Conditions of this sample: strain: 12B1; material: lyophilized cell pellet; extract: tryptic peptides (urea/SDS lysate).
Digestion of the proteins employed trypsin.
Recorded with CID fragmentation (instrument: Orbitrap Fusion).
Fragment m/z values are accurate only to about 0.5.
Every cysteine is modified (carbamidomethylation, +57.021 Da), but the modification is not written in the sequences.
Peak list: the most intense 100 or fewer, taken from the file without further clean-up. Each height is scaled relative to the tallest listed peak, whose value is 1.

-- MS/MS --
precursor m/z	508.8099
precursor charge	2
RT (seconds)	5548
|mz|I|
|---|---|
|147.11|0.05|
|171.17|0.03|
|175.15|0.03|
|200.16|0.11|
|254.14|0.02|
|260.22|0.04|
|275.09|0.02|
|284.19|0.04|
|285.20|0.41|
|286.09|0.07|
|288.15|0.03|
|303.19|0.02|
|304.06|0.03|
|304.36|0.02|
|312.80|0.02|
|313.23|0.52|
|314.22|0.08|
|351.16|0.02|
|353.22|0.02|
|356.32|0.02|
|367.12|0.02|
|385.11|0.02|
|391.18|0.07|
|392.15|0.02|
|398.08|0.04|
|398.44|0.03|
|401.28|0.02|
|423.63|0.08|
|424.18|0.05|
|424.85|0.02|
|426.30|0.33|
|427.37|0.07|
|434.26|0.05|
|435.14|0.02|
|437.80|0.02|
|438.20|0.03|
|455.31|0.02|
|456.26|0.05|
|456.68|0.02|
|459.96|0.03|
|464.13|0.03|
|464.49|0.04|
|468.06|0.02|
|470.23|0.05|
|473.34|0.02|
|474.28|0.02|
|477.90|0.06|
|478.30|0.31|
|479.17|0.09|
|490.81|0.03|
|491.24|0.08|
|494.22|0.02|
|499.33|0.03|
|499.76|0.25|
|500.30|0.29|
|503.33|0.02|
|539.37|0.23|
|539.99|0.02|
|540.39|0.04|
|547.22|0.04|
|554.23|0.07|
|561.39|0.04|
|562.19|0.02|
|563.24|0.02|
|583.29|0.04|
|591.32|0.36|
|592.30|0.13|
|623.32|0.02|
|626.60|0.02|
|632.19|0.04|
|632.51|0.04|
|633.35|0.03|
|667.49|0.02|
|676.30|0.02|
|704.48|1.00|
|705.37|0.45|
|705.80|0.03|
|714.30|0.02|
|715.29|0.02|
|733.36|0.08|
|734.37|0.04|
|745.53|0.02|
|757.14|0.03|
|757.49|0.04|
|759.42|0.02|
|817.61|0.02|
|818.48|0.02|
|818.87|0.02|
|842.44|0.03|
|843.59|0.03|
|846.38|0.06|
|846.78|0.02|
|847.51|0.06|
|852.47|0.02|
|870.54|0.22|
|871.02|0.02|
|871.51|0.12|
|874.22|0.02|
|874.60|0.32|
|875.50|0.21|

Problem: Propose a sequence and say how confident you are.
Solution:
  AAGIILSMIK | 0.99

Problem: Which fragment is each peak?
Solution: y6 at 704.48; b4 at 313.23; y6 iso1 at 705.37; a4 at 285.20; y5 at 591.32; b5 at 426.30; y8 at 874.60; y4 at 478.30; precursor-H2O^2 at 499.76; b6 at 539.37; b9 at 870.54; y8 iso1 at 875.50; y5 iso1 at 592.30; b3 at 200.16; y4 iso1 at 479.17; y3 at 391.18; b5 iso1 at 427.37; y1 at 147.11; b8 at 757.49; y2 at 260.22; b9-H2O at 852.47; y7 at 817.61; y3 iso1 at 392.15

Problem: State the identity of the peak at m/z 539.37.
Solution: At m/z 539.37: b6, corresponding to the first 6 residues (AAGIIL), charge 1+.